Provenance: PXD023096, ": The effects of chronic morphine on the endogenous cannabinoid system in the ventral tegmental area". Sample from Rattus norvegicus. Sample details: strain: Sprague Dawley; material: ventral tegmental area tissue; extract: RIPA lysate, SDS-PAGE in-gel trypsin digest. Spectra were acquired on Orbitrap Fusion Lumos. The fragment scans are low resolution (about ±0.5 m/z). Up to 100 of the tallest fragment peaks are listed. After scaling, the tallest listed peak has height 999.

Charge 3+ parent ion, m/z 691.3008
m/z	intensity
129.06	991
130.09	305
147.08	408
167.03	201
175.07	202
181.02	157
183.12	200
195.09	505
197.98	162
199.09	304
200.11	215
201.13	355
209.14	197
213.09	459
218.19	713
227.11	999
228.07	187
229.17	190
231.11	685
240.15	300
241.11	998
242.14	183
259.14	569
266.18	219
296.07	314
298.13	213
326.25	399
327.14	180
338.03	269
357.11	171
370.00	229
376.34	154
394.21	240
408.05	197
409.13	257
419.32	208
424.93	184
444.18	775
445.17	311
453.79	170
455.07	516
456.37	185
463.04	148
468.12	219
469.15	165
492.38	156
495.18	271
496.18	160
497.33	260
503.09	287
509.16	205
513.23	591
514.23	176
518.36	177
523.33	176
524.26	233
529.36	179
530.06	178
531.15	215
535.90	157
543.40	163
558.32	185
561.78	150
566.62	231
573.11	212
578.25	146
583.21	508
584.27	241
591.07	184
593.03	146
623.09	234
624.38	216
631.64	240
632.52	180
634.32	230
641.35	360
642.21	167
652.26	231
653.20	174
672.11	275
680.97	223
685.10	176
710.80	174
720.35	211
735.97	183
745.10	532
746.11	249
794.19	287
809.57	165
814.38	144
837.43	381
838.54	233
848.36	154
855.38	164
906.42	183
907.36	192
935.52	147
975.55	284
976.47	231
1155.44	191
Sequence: EEEPEVEKS[+79.9663]PVKS[+79.9663]PEAK [confident]
PTMs: phosphorylation on S9 and phosphorylation on S13 | Molecular formula: C82H136N20O38P2 | Calculated monoisotopic mass: 2070.8800 Da | Bonds covered: 5 of 16 | Protein: Neurofilament medium polypeptide (Nefm, P12839) | Protein positions: 495-511 | Precursor neutral mass: 2070.881 Da | Order not fixed by the main ion series: E3-S9, P10-S13, P14-E15
Ions assigned: 129.06 y1-H2O | 147.08 y1 | 218.19 y2 | 231.11 a2 | 241.11 b2-H2O | 259.14 b2 | 444.18 y4 | 445.17 y4 13C | 513.23 y5-H3PO4 | 514.23 y5-H3PO4 13C | 641.35 y6-H3PO4 | 642.21 y6-H3PO4 13C | 814.38 b14-H3PO4²⁺ or a7 | 907.36 y15²⁺ | 935.52 y8